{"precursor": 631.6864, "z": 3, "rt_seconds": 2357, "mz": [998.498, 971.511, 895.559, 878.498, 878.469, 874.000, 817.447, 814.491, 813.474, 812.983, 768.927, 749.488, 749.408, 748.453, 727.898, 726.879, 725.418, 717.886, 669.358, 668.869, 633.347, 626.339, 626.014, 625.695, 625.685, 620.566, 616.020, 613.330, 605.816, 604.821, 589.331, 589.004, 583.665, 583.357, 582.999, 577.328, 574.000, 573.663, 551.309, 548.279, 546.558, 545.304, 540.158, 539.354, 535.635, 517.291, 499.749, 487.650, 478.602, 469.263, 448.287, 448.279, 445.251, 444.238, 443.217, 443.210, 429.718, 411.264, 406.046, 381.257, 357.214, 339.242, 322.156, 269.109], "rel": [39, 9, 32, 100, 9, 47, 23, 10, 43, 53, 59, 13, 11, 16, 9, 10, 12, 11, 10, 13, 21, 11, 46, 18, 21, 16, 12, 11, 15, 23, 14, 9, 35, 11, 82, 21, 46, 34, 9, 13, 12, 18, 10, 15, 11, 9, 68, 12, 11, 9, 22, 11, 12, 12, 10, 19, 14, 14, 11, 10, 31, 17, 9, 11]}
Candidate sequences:
- HMESRIMIPLKISPLQ (99%)
Chemical formula: C84H145N23O22S2 | Bond coverage: 12 of 15 | From protein: Protein NipSnap homolog 1 (Nipsnap1, O55125) | Precursor neutral mass: 1892.037 Da | Residues the ladder does not order: S4-M7
Marked peaks:
y3	357.214
y4	444.238
y8	895.559
y8^2	448.287
y13^2	748.453
y14^2	812.983
y15^2	878.498
b2	269.109
b7^2	443.210
b8	998.498
b8^2	499.749
b9^2	548.279
b10^2	604.821
b11^2	668.869
b12^2	725.418
b13^2	768.927
b14^2	817.447
b15^2	874.000
prec-18^3	625.685
prec-17^3	626.014
int PLK	339.242
int ISPL	411.264

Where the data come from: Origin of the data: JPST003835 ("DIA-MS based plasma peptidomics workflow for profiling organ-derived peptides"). The sample was obtained from Mus musculus. Experimental condition: material: liver; extract: endogenous peptide extract. No protease digestion was performed before the peptides were measured. The mass spectrometer used for acquisition was timsTOF HT.